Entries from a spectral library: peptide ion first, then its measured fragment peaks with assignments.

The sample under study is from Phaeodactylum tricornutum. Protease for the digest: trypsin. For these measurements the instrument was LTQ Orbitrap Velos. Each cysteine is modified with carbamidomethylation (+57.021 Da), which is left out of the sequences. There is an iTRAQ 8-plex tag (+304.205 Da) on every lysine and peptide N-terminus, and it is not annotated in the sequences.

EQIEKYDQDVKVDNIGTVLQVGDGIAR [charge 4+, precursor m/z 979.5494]
  147.109   6
  175.119   7 [y1]
  201.185   7
  203.184   11
  219.194   18
  221.194   20
  305.208   10
  416.262   23 [y4]
  434.251   10 [b1]
  451.313   10
  588.314   28 [y6]
  618.872   6 [b5^2+]
  687.378   17 [y7]
  757.913   27 [b7^2+]
  763.771   7 [b11^3+]
  797.115   10
  815.442   16 [y8]
  835.129   41 [b13^3+]
  873.136   11 [b14^3+]
  879.456   18 [b9^2+]
  879.958   22 [b9^2+ 13C]
  910.840   29 [b15^3+]
  928.524   24 [y9]
  929.515   12
  958.823   14
  963.537   18 [b17^3+]
  964.238   27
  972.892   22
  974.477   22
  974.824   12
  975.038   26 [precursor-H2O^4+]
  975.292   67 [precursor-NH3^4+]
  975.543   100 [precursor-NH3^4+ 13C]
  976.026   30
  976.243   15
  996.555   29 [b18^3+]
  1027.599   8 [y10]
  1031.568   9
  1034.255   16 [b19^3+]
  1034.577   23
  1076.929   21 [b20^3+]
  1079.632   12 [y18^2+]
  1109.958   13 [b21^3+]
  1128.671   6
  1129.637   7
  1162.328   7
  1167.297   13 [b23^3+]
  1167.978   16
  1185.661   20 [y12]
  1186.644   11
  1201.171   14 [y20^2+]
  1204.324   50
  1232.326   20
  1251.323   6
  1256.308   6
  1257.014   17
  1258.343   16
  1259.374   8
  1315.245   8
  1315.773   6
  1317.615   6
  1340.724   6
  1358.295   9
  1412.781   19 [y14]
Assignment confidence: 99%

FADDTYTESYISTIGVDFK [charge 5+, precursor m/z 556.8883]
  129.102   17 [GV-CO internal]
  136.076   69 [immonium Y]
  147.107   4
  149.549   4
  153.109   14
  157.097   9 [GV internal]
  187.145   5
  189.087   4 [ST internal]
  215.104   5 [VD internal]
  219.194   12
  221.193   7
  235.107   19
  259.089   6
  272.124   11 [GVD internal]
  274.694   5
  299.696   13 [y2^2+]
  300.119   5
  305.210   18 [whole tag]
  418.296   6
  424.292   4 [a1]
  427.712   6
  451.315   100 [y1]
  452.281   23 [b1]
  453.290   7
  461.289   17
  467.312   21
  486.232   4
  500.240   6
  508.337   6
  509.247   5
  523.317   14 [b2]
  533.308   4 [y7-H2O^2+]
  541.327   5
  548.336   4
  550.772   6
  559.770   10
  580.396   7
  598.387   32 [y2]
  615.281   8
  618.859   4
  624.779   5
  638.342   10 [b3]
  649.788   9
  658.794   8
  659.297   9
  664.005   4
  695.399   5 [y3-H2O]
  712.408   5
  713.413   42 [y3]
  740.334   10
  753.372   18 [b4]
  766.457   4
  789.431   5
  810.348   4
  812.469   6 [y4]
  836.413   7 [b5-H2O]
  854.415   22 [b5]
  869.500   25 [y5]
  910.411   5
  959.067   4
  976.524   6
  1017.492   12 [b6]
  1316.606   6 [b9-H2O]
  1769.385   5
Assignment confidence: 99%

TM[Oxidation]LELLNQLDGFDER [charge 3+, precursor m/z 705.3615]
  101.071   7 [immonium Q]
  102.055   22 [immonium E]
  132.077   8
  145.109   6
  161.111   9
  162.095   8
  175.119   22 [y1]
  197.128   6
  201.184   11
  219.195   14
  221.194   7
  226.082   7
  228.134   9 [LN internal]
  243.109   13 [NQ internal]
  243.134   10 [LE internal]
  268.145   14
  277.149   8
  304.162   68 [y2]
  305.210   13 [whole tag]
  333.692   13
  366.216   7
  388.250   7
  398.213   33
  406.258   12 [b1]
  419.187   11 [y3]
  451.315   23
  454.758   10
  538.351   6
  548.330   24
  553.292   45 [b2]
  555.291   6
  575.345   9
  596.816   9
  605.824   7
  623.279   77 [y5]
  632.350   17
  632.843   6
  661.414   20
  666.376   32 [b3]
  688.425   12
  731.422   21 [b4-CH4SO]
  738.305   87 [y6]
  760.485   12
  794.419   5
  795.420   100 [b4]
  826.480   6
  844.504   12 [b5-CH4SO]
  851.388   56 [y7]
  880.502   8
  908.504   80 [b5]
  914.490   6
  962.422   15 [y8-NH3]
  979.450   20 [y8]
  1001.554   6
  1015.550   9
  1021.590   22 [b6]
  1029.511   5
  1058.443   8
  1076.469   12 [y9-NH3]
  1093.492   47 [y9]
  1104.472   7
  1135.630   11 [b7]
  1189.551   6 [y10-NH3]
  1206.580   15 [y10]
Assignment confidence: 99%

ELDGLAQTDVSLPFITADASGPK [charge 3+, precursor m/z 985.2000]
  102.055   9 [immonium E]
  145.106   8
  201.088   16
  201.184   11
  217.134   40 [PF-CO internal]
  219.194   18
  221.193   9
  223.200   8
  245.128   80 [PF internal]
  284.124   16
  305.210   10 [whole tag]
  346.125   8
  358.212   35 [LPF internal]
  385.167   13
  416.741   12
  417.162   8
  434.252   28 [b1]
  441.249   18
  451.315   14 [y1]
  452.256   26
  456.229   7
  459.261   14 [PFIT internal]
  516.777   19 [y8-H2O^2+]
  547.338   14 [b2]
  548.367   48 [y2]
  567.300   28
  605.389   72 [y3]
  615.812   19
  624.818   12
  625.301   8
  637.386   49
  645.327   16
  662.364   42 [b3]
  692.420   57 [y4]
  693.414   8
  699.852   12
  704.390   21 [y11^2+]
  708.858   25
  717.865   17
  719.383   16 [b4]
  763.456   50 [y5]
  764.470   7
  765.392   12
  832.473   77 [b5]
  878.487   51 [y6]
  903.504   73 [b6]
  949.522   41 [y7]
  1032.547   73 [y8-H2O]
  1050.571   77 [y8]
  1133.598   23
  1163.660   25 [y9]
  1247.598   8
  1248.619   85
  1324.637   9
  1347.696   38
  1366.618   8
  1389.759   8 [y11-H2O]
  1407.772   100 [y11]
  1416.707   78 [b11-NH3]
  1433.741   7 [b11]
  1434.723   59
  1519.834   7
  1529.795   53 [b12-NH3]
  1547.815   45
Assignment confidence: 99%

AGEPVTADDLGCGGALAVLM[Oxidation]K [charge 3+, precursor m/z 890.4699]
  181.097   18
  219.193   23
  221.195   12
  280.166   20 [PVT-H2O internal]
  298.177   11 [PVT internal]
  305.212   11 [whole tag]
  356.217   11 [y3^2+]
  369.213   28 [PVTA internal]
  376.248   22 [b1]
  386.239   34
  403.139   12
  451.313   45 [y1]
  497.814   17 [y6^2+]
  522.351   9
  562.312   28 [b3]
  576.288   11
  580.792   11
  598.349   37 [y2]
  632.820   19
  637.334   22
  665.844   25
  670.373   9 [y10^2+]
  674.369   11
  697.347   25
  698.882   13 [y11^2+]
  711.434   74 [y3]
  728.856   14
  745.861   18
  758.430   28 [b5]
  774.362   11
  787.389   10
  802.877   73
  810.505   63 [y4]
  836.919   15
  837.428   22
  837.900   13
  838.394   88
  867.998   9
  869.147   12
  880.530   16
  881.544   78 [y5]
  884.464   22 [precursor-H2O^3+]
  885.937   12
  888.667   9
  894.941   46
  895.430   11
  930.445   35
  979.982   15
  994.626   35 [y6]
  1094.554   11
  1122.698   12 [y8]
  1160.569   28 [b9]
  1179.710   16 [y9]
  1183.107   31
  1226.145   10
  1264.642   28
  1273.647   36 [b10]
  1330.678   21 [b11]
  1339.721   9 [y10]
  1393.686   100
  1396.767   9 [y11]
  1402.777   9
  1473.842   13
  1490.687   10 [b12]
Assignment confidence: 99%